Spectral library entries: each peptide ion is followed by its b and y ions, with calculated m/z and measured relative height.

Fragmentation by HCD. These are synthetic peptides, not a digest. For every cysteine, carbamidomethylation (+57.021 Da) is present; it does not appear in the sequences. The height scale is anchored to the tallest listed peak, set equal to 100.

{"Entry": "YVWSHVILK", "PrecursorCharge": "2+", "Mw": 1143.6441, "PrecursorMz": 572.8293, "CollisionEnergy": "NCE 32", "mz": [147.1128, 260.1969, 263.1390, 305.2078, 337.1583, 348.7238, 373.2809, 386.6925, 441.7634, 443.2345, 449.2183, 472.3493, 491.2976, 536.2504, 609.4083, 673.3093, 696.4403, 772.3777, 882.5196, 885.4617, 981.5880, 998.5458], "rel_int": [36, 26, 54, 7, 1, 3, 16, 2, 55, 1, 3, 14, 19, 2, 19, 5, 44, 11, 100, 9, 8, 3], "assignment": ["y1", "y2", "b2", "y5^2", "b5^2", "y6^2", "y3", "b6^2", "y7^2", "b7^2", "b3", "y4", "y8^2", "b4", "y5", "b5", "y6", "b6", "y7", "b7", "y8", "b8"]}

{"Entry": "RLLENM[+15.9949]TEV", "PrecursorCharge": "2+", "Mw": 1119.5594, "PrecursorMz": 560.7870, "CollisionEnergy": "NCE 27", "mz": [118.0863, 247.1288, 270.1924, 348.1765, 383.2765, 387.2024, 437.7262, 502.2475, 512.3191, 626.3621, 773.3975, 874.4451, 1003.4877], "rel_int": [23, 11, 9, 13, 38, 63, 36, 12, 49, 47, 92, 100, 81], "assignment": ["y1", "y2", "b2", "y3", "b3", "b6^2", "b7^2", "b8^2", "b4", "b5", "b6", "b7", "b8"]}

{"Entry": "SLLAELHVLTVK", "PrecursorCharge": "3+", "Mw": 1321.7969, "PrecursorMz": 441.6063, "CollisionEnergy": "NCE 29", "mz": [147.1128, 201.1234, 246.1812, 314.2074, 347.2289, 348.7238, 382.7187, 385.2445, 405.2658, 460.3130, 469.7871, 505.3057, 559.3813, 561.8477, 618.3897, 696.4403, 764.4301, 809.5244, 863.4985, 938.5670, 976.5826, 1009.6041], "rel_int": [14, 33, 5, 3, 8, 10, 1, 1, 15, 9, 15, 66, 13, 100, 2, 22, 2, 10, 1, 10, 1, 5], "assignment": ["y1", "b2", "y2", "b3", "y3", "y6^2", "b7^2", "b4", "y7^2", "y4", "y8^2", "y9^2", "y5", "y10^2", "y11^2", "y6", "b7", "y7", "b8", "y8", "b9", "y9"]}

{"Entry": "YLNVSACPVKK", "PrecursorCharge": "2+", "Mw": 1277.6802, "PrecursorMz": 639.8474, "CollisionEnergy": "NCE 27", "mz": [147.1128, 275.2078, 277.1547, 374.2762, 391.1976, 395.2180, 444.7522, 471.3289, 490.2660, 501.7737, 558.3157, 577.2980, 648.3351, 702.3967, 789.4287, 808.3658, 888.4971, 1002.5401, 1004.4870, 1115.6241, 1132.5819], "rel_int": [8, 9, 38, 1, 55, 2, 2, 15, 14, 54, 24, 4, 2, 22, 100, 4, 27, 66, 3, 3, 1], "assignment": ["y1", "y2", "b2", "y3", "b3", "y7^2", "y8^2", "y4", "b4", "y9^2", "y10^2", "b5", "b6", "y6", "y7", "b7", "y8", "y9", "b9", "y10", "b10"]}

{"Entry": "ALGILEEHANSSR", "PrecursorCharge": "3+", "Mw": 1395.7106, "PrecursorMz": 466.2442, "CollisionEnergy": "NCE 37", "mz": [175.1190, 185.1284, 242.1499, 336.1646, 349.1830, 463.2259, 521.7493, 534.2631, 671.3220, 800.3646, 929.4072, 1042.4912], "rel_int": [62, 44, 24, 44, 30, 45, 34, 100, 72, 61, 49, 46], "assignment": ["y1", "b2", "b3", "y6^2", "y3", "y4", "y9^2", "y5", "y6", "y7", "y8", "y9"]}

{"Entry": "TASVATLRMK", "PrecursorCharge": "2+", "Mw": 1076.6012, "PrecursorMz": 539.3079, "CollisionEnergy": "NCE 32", "mz": [147.1128, 173.0921, 260.1241, 278.1533, 324.6967, 359.1925, 360.2153, 409.7495, 430.2296, 434.2544, 453.2655, 466.2551, 488.7841, 531.2773, 547.3384, 648.3862, 719.4233, 800.4625, 818.4917, 905.5237, 931.5030, 976.5608], "rel_int": [13, 51, 24, 4, 1, 4, 8, 8, 2, 6, 42, 1, 12, 4, 12, 42, 100, 5, 26, 67, 2, 3], "assignment": ["y1", "b2", "b3", "y2", "y5^2", "b4", "y6^2", "y7^2", "b5", "y3", "y8^2", "b9^2", "y9^2", "b6", "y4", "y5", "y6", "b8", "y7", "y8", "b9", "y9"]}

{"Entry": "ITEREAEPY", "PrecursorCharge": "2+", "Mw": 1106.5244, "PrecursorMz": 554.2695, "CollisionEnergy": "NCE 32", "mz": [182.0812, 215.1390, 279.1339, 350.6848, 408.1765, 415.2061, 463.7325, 500.2827, 629.3253, 700.3624, 764.3574, 829.4050, 893.4000, 926.4578, 994.4476], "rel_int": [4, 3, 80, 1, 1, 1, 1, 2, 3, 11, 1, 100, 7, 1, 12], "assignment": ["y1", "b2", "y2", "b6^2", "y3", "b7^2", "b8^2", "b4", "b5", "b6", "y6", "b7", "y7", "b8", "y8"]}

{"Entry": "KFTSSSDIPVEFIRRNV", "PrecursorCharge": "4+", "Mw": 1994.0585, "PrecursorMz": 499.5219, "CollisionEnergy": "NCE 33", "mz": [118.0863, 276.1707, 344.8698, 377.2183, 377.2207, 388.2303, 402.7456, 464.2504, 467.2669, 482.2684, 516.8011, 544.3314, 551.2824, 565.3275, 621.8695, 638.3144, 679.3830, 722.8990, 753.3414, 866.4254, 882.4756], "rel_int": [3, 1, 1, 18, 18, 1, 2, 1, 8, 1, 13, 1, 2, 100, 4, 1, 3, 1, 24, 1, 1], "assignment": ["y1", "b2", "y8^3", "b3", "y9^3", "y3", "y6^2", "b4", "y7^2", "y12^3", "y8^2", "y4", "b5", "y9^2", "y10^2", "b6", "y11^2", "y12^2", "b7", "b8", "b15^2"]}